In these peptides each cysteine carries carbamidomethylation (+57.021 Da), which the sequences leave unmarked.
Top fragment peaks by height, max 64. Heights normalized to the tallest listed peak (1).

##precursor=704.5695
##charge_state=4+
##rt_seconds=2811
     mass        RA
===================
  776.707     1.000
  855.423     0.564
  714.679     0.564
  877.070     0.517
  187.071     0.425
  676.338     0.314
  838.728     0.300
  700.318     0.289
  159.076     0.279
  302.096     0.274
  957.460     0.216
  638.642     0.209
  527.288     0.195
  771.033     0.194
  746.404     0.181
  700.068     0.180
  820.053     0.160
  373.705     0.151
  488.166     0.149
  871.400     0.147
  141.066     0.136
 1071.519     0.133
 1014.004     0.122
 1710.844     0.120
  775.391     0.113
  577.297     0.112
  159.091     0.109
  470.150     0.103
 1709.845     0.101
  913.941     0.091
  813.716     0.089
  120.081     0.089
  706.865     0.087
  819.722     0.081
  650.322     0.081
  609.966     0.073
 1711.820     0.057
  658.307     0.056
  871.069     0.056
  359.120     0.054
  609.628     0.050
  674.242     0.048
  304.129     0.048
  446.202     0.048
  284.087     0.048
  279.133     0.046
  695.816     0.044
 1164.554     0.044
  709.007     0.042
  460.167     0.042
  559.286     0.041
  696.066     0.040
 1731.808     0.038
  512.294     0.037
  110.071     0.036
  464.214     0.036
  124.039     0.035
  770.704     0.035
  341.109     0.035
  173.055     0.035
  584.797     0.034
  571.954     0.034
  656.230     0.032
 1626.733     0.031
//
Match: GEDGQ[Deamidated]WDLSNYHLMDLGHPHHSIR - near certain, 99%
PTMs: deamidation on Q5 | Chemical formula: C122H175N37O39S | Mass error: -2.8 ppm | Explained intensity: 75% | Cleavages seen: 15 of 23 | Residues the ladder does not order: G1-E2, N10-Y11, L16-H18, P19-H20, H21-R24
Marked peaks: 110.071 is H immonium | 159.076 is a2 | 159.091 is W immonium | 173.055 is internal DG | 187.071 is b2 | 284.087 is b3-H2O | 302.096 is b3 | 341.109 is b4-H2O | 359.120 is b4 | 373.705 is y6(2+) | 460.167 is a5 | 470.150 is b5-H2O | 488.166 is b5 | 512.294 is y4 | 527.288 is y9(2+) | 584.797 is y10(2+) | 609.628 is y15(3+) | 609.966 is y15(3+) 13C | 638.642 is y16(3+) | 650.322 is y11(2+) | 656.230 is b6-H2O | 674.242 is b6 | 676.338 is y17(3+) | 700.068 is prec-H2O(4+) | 700.318 is prec-NH3(4+) | 706.865 is y12(2+) | 714.679 is y18(3+) | 746.404 is y6 | 775.391 is y13(2+) | 776.707 is y19(3+) | 819.722 is y20(3+) | 820.053 is y20(3+) 13C | 838.728 is y21(3+) | 877.070 is y22(3+) | 913.941 is y15(2+) | 957.460 is y16(2+) | 1014.004 is y17(2+) | 1071.519 is y18(2+) | 1164.554 is y19(2+)

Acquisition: The sample is from Homo sapiens. Proteins were proteolysed with trypsin. Ions fragmented via HCD.